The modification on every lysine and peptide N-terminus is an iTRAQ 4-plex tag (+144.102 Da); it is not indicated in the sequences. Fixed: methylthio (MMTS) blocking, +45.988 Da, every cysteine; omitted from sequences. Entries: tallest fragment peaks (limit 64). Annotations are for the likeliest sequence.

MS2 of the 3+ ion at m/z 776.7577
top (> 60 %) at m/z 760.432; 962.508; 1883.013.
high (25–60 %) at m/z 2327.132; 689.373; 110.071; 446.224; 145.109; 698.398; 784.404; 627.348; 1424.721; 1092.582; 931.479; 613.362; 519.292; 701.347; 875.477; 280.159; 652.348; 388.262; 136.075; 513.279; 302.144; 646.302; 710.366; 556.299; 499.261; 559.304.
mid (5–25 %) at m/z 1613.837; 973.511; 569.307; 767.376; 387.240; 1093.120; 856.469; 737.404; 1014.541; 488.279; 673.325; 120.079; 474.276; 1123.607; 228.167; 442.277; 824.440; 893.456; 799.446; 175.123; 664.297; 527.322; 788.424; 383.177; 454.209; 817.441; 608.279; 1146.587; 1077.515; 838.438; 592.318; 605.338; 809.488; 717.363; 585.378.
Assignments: y5 (519.292) | y8 +AGL (760.432) | y10 +SD (962.508) | y16 (1613.837) | y18 +LR (1883.013) | b8++ (527.322) | b10++ +EA (627.348) | b5-NH3 (698.398) | tag ion (145.109)
Proposed sequence: SVDLRPLQEALSDAGLSSLGR, 0.90
Modified residues: only the fixed ones; Precursor mass error: -2.3 ppm; Matched intensity: 23%; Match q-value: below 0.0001; From protein: pyruvate kinase (DN052_03890, A0A2W1K690); Observed mass: 2327.251 Da

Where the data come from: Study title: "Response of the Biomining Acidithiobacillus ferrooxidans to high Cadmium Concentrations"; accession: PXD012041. Sample: Acidithiobacillus ferrooxidans ATCC 53993. Conditions of this sample: strain: ATCC 53993; material: cells; itraq mix: control (114), adapted to 100 mM CdSO4 (115), 60 min shock in 75 mM CdSO4 (116). The proteins had been digested by trypsin. These spectra were measured on TripleTOF 5600.